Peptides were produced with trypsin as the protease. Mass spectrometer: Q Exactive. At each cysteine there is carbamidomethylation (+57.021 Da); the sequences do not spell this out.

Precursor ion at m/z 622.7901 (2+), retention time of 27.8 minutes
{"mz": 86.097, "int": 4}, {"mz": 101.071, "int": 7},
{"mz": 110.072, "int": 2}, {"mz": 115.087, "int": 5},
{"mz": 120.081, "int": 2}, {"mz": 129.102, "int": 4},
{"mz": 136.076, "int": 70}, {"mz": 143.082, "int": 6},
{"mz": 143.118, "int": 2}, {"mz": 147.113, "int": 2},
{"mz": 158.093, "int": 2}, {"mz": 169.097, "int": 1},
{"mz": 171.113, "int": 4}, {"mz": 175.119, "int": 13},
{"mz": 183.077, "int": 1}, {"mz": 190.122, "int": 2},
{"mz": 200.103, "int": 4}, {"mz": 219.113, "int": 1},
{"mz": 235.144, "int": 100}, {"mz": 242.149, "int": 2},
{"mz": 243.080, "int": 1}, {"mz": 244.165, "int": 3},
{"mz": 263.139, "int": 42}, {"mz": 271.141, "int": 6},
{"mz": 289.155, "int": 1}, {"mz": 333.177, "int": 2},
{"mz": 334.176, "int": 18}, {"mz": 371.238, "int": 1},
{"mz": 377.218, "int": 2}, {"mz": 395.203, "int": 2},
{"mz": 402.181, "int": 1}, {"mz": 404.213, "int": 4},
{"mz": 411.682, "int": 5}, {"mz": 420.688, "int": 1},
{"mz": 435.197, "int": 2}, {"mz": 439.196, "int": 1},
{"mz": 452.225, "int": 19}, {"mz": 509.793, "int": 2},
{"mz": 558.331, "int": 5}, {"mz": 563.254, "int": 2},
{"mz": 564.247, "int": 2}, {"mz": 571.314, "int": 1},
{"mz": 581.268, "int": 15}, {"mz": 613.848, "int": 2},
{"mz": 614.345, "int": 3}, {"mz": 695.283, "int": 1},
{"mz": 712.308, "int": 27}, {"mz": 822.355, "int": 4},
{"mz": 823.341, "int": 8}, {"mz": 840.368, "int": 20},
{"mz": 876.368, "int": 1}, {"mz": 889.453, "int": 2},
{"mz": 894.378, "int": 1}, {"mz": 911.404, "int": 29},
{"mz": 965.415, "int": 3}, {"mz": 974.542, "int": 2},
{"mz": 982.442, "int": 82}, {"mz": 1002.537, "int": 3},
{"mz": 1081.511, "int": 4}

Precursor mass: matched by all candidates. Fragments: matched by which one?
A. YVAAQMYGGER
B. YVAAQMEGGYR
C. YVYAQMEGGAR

Candidate B. Matched b and y ions per candidate: 10 for A, 12 for B and 4 for C.

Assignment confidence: near certain, 99%
Fragment matches: {"a2": 235.144, "y9": 982.442, "imm(Y)": 136.076, "b2": 263.139, "y8": 911.404, "y6": 712.308, "y7": 840.368, "y4": 452.225, "b3": 334.176, "y5": 581.268, "y1": 175.119, "y7-NH3": 823.341, "imm(Q)": 101.071, "internal AAQ": 271.141, "internal AA": 143.082, "y7-H2O(2+)": 411.682, "internal AA-CO": 115.087, "y10": 1081.511, "internal AQ": 200.103, "y7-H2O": 822.355, "internal VA": 171.113, "y9-NH3": 965.415, "internal VA-CO": 143.118, "internal VAA": 242.149, "y3": 395.203, "y4-NH3": 435.197, "y5-NH3": 564.247, "y1-NH3": 158.093, "y5-H2O": 563.254, "y6-NH3": 695.283, "internal AAQM": 402.181, "y7(2+)": 420.688, "y8-NH3": 894.378}